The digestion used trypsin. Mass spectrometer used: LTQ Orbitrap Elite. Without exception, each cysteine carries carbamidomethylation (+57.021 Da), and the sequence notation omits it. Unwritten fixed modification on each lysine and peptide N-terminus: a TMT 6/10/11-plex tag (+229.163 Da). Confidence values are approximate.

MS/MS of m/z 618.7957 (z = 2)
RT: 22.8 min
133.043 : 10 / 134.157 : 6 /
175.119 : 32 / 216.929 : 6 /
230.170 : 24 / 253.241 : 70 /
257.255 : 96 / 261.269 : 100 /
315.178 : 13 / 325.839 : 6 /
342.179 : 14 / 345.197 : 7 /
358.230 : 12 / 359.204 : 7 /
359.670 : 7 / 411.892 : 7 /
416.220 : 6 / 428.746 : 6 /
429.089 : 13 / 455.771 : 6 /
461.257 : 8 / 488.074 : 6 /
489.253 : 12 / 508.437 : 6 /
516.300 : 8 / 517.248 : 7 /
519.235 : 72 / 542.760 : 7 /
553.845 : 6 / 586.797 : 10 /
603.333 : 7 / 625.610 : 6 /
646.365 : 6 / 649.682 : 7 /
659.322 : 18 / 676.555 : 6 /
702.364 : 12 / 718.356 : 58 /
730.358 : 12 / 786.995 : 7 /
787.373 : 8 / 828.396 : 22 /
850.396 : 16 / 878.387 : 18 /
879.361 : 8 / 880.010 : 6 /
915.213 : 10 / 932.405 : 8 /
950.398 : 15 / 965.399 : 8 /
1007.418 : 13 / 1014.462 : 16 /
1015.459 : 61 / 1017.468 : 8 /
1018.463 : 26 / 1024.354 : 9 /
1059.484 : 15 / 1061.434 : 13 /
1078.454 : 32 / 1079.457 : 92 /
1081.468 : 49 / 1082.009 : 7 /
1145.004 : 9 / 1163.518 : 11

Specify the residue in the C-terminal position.
It is arginine (R).

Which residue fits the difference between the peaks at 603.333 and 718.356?
The spacing comes out at 115.023. That corresponds to aspartate (D), residue mass 115.027.

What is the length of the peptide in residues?
10 residues.

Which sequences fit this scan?
GAGTSDCPSR, high

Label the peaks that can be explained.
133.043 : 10 [imm C(cam)] / 134.157 : 6 [none] /
175.119 : 32 [y1] / 216.929 : 6 [none] /
230.170 : 24 [intact tag] / 253.241 : 70 [none] /
257.255 : 96 [none] / 261.269 : 100 [none] /
315.178 : 13 [none] / 325.839 : 6 [none] /
342.179 : 14 [y3-NH3] / 345.197 : 7 [none] /
358.230 : 12 [b2] / 359.204 : 7 [y3] /
359.670 : 7 [none] / 411.892 : 7 [none] /
416.220 : 6 [none] / 428.746 : 6 [none] /
429.089 : 13 [none] / 455.771 : 6 [none] /
461.257 : 8 [none] / 488.074 : 6 [none] /
489.253 : 12 [none] / 508.437 : 6 [none] /
516.300 : 8 [b4] / 517.248 : 7 [none] /
519.235 : 72 [y4] / 542.760 : 7 [none] /
553.845 : 6 [none] / 586.797 : 10 [none] /
603.333 : 7 [b5] / 625.610 : 6 [none] /
646.365 : 6 [none] / 649.682 : 7 [none] /
659.322 : 18 [none] / 676.555 : 6 [none] /
702.364 : 12 [none] / 718.356 : 58 [b6] /
730.358 : 12 [none] / 786.995 : 7 [none] /
787.373 : 8 [none] / 828.396 : 22 [none] /
850.396 : 16 [a7] / 878.387 : 18 [b7] /
879.361 : 8 [y8] / 880.010 : 6 [none] /
915.213 : 10 [none] / 932.405 : 8 [none] /
950.398 : 15 [y9] / 965.399 : 8 [none] /
1007.418 : 13 [none] / 1014.462 : 16 [none] /
1015.459 : 61 [none] / 1017.468 : 8 [none] /
1018.463 : 26 [none] / 1024.354 : 9 [none] /
1059.484 : 15 [none] / 1061.434 : 13 [none] /
1078.454 : 32 [none] / 1079.457 : 92 [none] /
1081.468 : 49 [none] / 1082.009 : 7 [none] /
1145.004 : 9 [none] / 1163.518 : 11 [none]

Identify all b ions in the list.
b2, b4, b5, b6 and b7.

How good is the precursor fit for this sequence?
Theory gives m/z 618.7956; the error is then +0.1 ppm.